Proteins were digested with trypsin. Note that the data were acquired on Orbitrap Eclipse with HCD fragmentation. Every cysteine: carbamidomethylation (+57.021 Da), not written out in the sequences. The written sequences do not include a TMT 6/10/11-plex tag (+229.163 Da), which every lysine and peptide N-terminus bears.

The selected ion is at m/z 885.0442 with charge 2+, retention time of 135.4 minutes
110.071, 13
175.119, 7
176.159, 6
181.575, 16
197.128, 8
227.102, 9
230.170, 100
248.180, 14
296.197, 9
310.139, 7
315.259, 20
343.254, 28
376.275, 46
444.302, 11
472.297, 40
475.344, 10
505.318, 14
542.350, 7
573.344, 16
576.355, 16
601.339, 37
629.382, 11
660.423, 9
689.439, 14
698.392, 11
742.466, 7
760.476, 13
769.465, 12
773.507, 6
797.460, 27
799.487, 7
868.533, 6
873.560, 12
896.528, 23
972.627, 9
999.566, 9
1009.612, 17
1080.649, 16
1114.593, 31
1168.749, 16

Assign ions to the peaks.
y1 376.275; y2 505.318; y3 576.355; y4 689.439; y5 760.476; y6 873.560; y7 972.627; y9 1168.749; b1 343.254; b2 472.297; b3 601.339; b4 698.392; b5 797.460; b6 896.528; b7 1009.612; b8 1080.649; y5-18 742.466; a1 315.259; a2 444.302; a3 573.344; a5 769.465; a6 868.533; internal PV 197.128; internal EP 227.102; internal PVV 296.197; tag ion 230.170

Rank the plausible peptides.
LEEPVVLALAEK
Certainty: 99%
Lower-ranked matches: none

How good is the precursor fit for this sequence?
The error is -0.8 ppm relative to the theoretical m/z of 885.0449.

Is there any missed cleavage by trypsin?
No missed cleavages.

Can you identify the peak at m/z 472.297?
The ion b2 accounts for m/z 472.297: the first 2 residues (LE), charge 1+.

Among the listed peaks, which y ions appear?
y1, y2, y3, y4, y5, y6, y7 and y9.